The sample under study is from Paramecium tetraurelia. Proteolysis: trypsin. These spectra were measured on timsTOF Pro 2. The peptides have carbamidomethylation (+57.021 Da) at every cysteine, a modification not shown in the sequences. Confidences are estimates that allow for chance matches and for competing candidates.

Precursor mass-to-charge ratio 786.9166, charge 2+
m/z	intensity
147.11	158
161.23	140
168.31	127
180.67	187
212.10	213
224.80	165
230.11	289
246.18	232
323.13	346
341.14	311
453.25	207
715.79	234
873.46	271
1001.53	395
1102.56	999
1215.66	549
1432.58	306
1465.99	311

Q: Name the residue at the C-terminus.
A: It is lysine (K).

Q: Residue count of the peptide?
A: It has 13 residues.

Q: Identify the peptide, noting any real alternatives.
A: QTQLTQEQIQEVK (99%)

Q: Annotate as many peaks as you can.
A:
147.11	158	y1+
161.23	140	?
168.31	127	?
180.67	187	?
212.10	213	b2-H2O+
224.80	165	?
230.11	289	b2+
246.18	232	y2+
323.13	346	?
341.14	311	b3-NH3+
453.25	207	b4-H2O+
715.79	234	?
873.46	271	y7+
1001.53	395	y8+
1102.56	999	y9+
1215.66	549	y10+
1432.58	306	?
1465.99	311	?

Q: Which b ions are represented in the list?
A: b2.